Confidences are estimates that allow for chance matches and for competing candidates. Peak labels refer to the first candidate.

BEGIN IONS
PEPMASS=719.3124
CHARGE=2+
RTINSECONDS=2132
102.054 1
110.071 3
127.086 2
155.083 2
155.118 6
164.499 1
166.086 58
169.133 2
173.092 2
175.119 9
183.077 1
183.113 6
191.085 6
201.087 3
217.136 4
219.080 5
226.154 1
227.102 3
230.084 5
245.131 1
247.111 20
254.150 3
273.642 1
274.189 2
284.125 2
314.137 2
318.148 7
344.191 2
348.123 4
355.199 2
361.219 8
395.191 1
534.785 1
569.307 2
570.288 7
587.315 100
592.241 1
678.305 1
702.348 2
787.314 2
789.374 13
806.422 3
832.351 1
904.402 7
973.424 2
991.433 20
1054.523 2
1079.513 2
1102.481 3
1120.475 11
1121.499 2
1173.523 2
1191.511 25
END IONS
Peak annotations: 175.12 y1, 274.19 y2, 361.22 y3, 587.32 y5, 702.35 y6, 789.37 y7, 395.19 y7++, 904.40 y8, 991.43 y9, 1120.48 y10, 1191.51 y11, 247.11 b2, 318.15 b3, 344.19 y3-NH3, 569.31 y5-H2O, 570.29 y5-NH3, 973.42 y9-H2O, 183.11 b2-CH4SO, 254.15 b3-CH4SO, 787.31 b8-CH4SO, 173.09 internal AE-CO, 183.08 internal AE-H2O, 191.09 internal M[+15.9949]A-CO, 201.09 internal AE, 219.08 internal M[+15.9949]A, 227.10 internal PE, 314.14 internal PES, 348.12 internal M[+15.9949]AE, 102.05 imm(E)
Putative peptide: VM[+15.9949]AESDSDPESVR, probability 99%
Mods: oxidation on M2; Elemental formula: C56H92N16O26S; Mass error: +0.9 ppm; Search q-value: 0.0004; Measured neutral mass: 1436.610 Da; Order taken from the database: V1-M2, P9-E10

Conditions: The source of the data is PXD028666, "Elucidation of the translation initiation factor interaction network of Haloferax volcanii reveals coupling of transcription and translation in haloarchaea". The material is from Haloferax volcanii. Experimental condition: material: cytoplasmic extract, nickel affinity eluate; extract: His6-tag co-affinity isolation, tryptic digest. The digesting enzyme was trypsin. Fragmentation was carried out by HCD, with LTQ Orbitrap Velos as the instrument.